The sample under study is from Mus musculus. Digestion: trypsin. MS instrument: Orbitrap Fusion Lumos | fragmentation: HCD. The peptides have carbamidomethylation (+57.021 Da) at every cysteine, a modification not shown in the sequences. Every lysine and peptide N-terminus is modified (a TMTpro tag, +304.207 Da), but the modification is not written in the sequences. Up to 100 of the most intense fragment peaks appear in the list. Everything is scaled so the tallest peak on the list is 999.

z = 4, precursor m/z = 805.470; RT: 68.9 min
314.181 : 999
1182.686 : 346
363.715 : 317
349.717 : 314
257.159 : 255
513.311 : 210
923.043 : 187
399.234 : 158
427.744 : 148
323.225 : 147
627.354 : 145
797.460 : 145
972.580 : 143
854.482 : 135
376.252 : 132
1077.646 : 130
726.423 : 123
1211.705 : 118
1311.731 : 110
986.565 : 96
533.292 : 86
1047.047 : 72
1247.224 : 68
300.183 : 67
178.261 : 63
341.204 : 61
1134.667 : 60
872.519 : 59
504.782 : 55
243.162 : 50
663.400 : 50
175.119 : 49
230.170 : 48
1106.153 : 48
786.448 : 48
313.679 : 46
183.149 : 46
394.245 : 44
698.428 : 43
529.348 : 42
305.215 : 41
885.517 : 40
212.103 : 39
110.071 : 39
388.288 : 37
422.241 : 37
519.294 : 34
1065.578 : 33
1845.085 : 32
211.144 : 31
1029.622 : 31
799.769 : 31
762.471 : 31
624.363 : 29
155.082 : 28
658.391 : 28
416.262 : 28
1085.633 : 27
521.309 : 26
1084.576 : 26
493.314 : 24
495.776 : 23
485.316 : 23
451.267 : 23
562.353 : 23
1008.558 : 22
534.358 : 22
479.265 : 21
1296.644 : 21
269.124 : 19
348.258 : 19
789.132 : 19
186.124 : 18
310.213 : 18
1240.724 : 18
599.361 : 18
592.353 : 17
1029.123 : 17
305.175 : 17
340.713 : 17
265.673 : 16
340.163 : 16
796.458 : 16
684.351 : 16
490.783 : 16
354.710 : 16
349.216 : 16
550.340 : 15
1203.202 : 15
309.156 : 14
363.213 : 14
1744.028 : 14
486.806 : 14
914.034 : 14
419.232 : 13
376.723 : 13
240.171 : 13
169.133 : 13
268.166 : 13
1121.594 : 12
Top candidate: AHNVAGPGGPIVTKEPVTVQEILQR
Confidence in the match: confident, 99%
Could also be: none
Molecular formula: C131[13C]14H242N36[15N]4O41; Share of listed intensity explained: 79%; Backbone bonds with an ion: 23 of 24; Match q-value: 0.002; Taxon: Mus musculus; Neutral mass: 3217.851 Da; Order not shown by the fragments: L23-Q24
Assignments: {"175.119": "y(1)", "416.262": "y(3)", "529.348": "y(4)", "658.391": "y(5)", "786.448": "y(6)", "885.517": "y(7)", "986.565": "y(8)", "1085.633": "y(9)", "1182.686": "y(10)", "1311.731": "y(11)", "1744.028": "y(12)", "872.519": "y(12)++", "1845.085": "y(13)", "923.043": "y(13)++", "972.580": "y(14)++", "1029.123": "y(15)++", "1077.646": "y(16)++", "1106.153": "y(17)++", "1134.667": "y(18)++", "789.132": "y(19)+++", "1211.705": "y(20)++", "1247.224": "y(21)++", "376.252": "b(1)", "513.311": "b(2)", "257.159": "b(2)++", "627.354": "b(3)", "314.181": "b(3)++", "726.423": "b(4)", "363.715": "b(4)++", "797.460": "b(5)", "399.234": "b(5)++", "854.482": "b(6)", "427.744": "b(6)++", "1008.558": "b(8)", "504.782": "b(8)++", "1065.578": "b(9)", "533.292": "b(9)++", "914.034": "y(13)-H2O++", "1203.202": "y(20)-NH3++", "305.175": "b(3)-H2O++", "354.710": "b(4)-H2O++", "419.232": "b(6)-NH3++", "495.776": "b(8)-H2O++", "348.258": "a(1)", "485.316": "a(2)", "599.361": "a(3)", "698.428": "a(4)", "155.082": "int(GP)", "183.149": "int(PI-CO)", "211.144": "int(PI)", "212.103": "int(GPG)", "268.166": "int(GPI)", "269.124": "int(GPGG)", "309.156": "int(PGGP)", "310.213": "int(PIV)", "422.241": "int(PGGPI)", "521.309": "int(PGGPIV)", "534.358": "int(TK)", "562.353": "int(KE)", "663.400": "int(TKE)", "762.471": "int(VTKE)", "110.071": "immonium H", "305.215": "tag ion", "1029.622": "y(15)++ isotope"}